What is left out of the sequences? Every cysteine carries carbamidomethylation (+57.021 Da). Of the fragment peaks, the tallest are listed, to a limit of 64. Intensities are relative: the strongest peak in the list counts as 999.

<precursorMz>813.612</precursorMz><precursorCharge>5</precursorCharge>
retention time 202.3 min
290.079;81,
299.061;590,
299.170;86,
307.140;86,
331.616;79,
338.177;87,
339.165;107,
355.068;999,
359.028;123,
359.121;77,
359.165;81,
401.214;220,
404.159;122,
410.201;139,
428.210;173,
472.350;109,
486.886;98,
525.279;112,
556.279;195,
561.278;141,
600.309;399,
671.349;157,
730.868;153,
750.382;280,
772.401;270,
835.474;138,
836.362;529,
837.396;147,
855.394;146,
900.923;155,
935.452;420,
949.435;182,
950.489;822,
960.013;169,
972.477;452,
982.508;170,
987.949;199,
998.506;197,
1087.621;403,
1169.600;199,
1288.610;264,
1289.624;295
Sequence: GIHGINEDVYLSLPCLVTSSGISHLIPLELGDDELCK - 60%
Measured neutral mass: 4063.024 Da
Ions assigned:
| m/z | ion |
|---|---|
| 307.14 | y2+ |
| 836.36 | y7+ |
| 949.44 | y8+ |
| 1288.61 | y11+ |
| 998.51 | y18++ |
| 935.45 | b9+ |
| 982.51 | b18-H2O++ |
| 1289.62 | y11+ 13C |

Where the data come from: The sample is from Schistosoma mansoni. Conditions of this sample: material: male posterior third (back end); time: adult, 45 days after mouse infection; sex: male. For digestion, trypsin was used.